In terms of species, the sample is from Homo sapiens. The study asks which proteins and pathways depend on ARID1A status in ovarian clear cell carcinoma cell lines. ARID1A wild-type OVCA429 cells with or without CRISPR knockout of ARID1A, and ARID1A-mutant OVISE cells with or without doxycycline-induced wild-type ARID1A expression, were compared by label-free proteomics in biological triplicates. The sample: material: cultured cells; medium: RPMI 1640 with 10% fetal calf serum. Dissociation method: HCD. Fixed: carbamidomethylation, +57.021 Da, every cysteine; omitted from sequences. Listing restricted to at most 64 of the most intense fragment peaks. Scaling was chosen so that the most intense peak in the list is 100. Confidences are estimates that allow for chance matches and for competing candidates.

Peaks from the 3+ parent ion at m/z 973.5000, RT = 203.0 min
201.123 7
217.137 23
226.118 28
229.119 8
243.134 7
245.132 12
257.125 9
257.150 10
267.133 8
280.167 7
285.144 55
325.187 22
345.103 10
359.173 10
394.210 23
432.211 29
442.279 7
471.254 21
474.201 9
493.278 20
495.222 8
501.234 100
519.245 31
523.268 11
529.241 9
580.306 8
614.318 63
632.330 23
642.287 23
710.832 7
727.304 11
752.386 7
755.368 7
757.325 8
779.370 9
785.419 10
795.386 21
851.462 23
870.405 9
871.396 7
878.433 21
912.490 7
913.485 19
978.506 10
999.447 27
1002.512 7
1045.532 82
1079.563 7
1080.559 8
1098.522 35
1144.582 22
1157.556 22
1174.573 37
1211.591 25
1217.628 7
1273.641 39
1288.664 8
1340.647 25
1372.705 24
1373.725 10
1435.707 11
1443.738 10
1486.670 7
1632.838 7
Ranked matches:
1) (ac)-LEFSIYPAPQVSTAVVEPYNSILTTH: confident
Mods: acetylation on the N-terminus; Bonds covered: 14 of 25; Observed mass: 2917.478 Da; Order not shown by the fragments: L1-E2, P7-A8, P9-T13, P18-Y19, N20-I22, L23-T24, T25-H26
Assignments:
201.123 7 SI internal
217.137 23 none
226.118 28 PQ internal
229.119 8 VE internal
243.134 7 none
245.132 12 none
257.125 9 y2+
257.150 10 a2+
267.133 8 b2-H2O+
280.167 7 none
285.144 55 b2+
325.187 22 PQV internal
345.103 10 none
359.173 10 none
394.210 23 PAPQ internal
432.211 29 b3+
442.279 7 none
471.254 21 y4+
474.201 9 none
493.278 20 PAPQV internal
495.222 8 none
501.234 100 b4-H2O+
519.245 31 b4+
523.268 11 y9++
529.241 9 none
580.306 8 PAPQVS internal
614.318 63 b5-H2O+
632.330 23 b5+
642.287 23 none
710.832 7 none
727.304 11 none
752.386 7 none
755.368 7 none
757.325 8 none
779.370 9 none
785.419 10 y7+
795.386 21 b6+
851.462 23 none
870.405 9 none
871.396 7 none
878.433 21 none
912.490 7 none
913.485 19 none
978.506 10 y18++
999.447 27 none
1002.512 7 none
1045.532 82 y9+
1079.563 7 none
1080.559 8 none
1098.522 35 none
1144.582 22 none
1157.556 22 y10-NH3+
1174.573 37 y10+
1211.591 25 none
1217.628 7 none
1273.641 39 y11+
1288.664 8 none
1340.647 25 none
1372.705 24 y12+
1373.725 10 none
1435.707 11 none
1443.738 10 y13+
1486.670 7 none
1632.838 7 none